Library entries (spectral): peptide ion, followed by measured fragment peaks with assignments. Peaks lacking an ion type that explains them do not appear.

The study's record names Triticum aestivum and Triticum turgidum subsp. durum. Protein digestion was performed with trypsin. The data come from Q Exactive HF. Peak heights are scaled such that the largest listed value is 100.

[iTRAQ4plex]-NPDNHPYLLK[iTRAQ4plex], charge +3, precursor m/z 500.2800
110.071 74 imm. H
136.075 13 imm. Y
145.109 60 tag ion
231.157 10 a1
233.128 40 int PY-CO
252.108 5 int NH
259.152 39 b1
261.123 29 int PY
291.214 72 y1
327.127 8 int PDN
361.669 10 b5²⁺
374.206 12 int PYL
404.297 65 y2
464.188 8 int PDNH
471.230 28 b3
517.382 68 y3
585.273 69 b4
680.443 61 y4
705.309 4 b5-NH3
722.331 28 b5
777.496 100 y5
1240.676 18 y9
Confidence: almost certain

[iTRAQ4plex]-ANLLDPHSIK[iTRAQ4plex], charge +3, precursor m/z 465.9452
110.071 46 imm. H
145.109 25 tag ion
188.151 17 a1
207.123 13 int PH-CO
216.146 32 b1
225.098 4 int HS
235.118 51 int PH
291.214 70 y1
330.188 24 b2
404.298 36 y2
415.278 25 a3
443.272 48 b3
473.316 8 y3-H2O
491.329 100 y3
528.358 3 a4
556.355 16 b4
610.375 37 y4-H2O
628.388 67 y4
654.356 3 b5-NH3
671.380 82 b5
707.429 20 y5-H2O
725.445 49 y5
Confidence: almost certain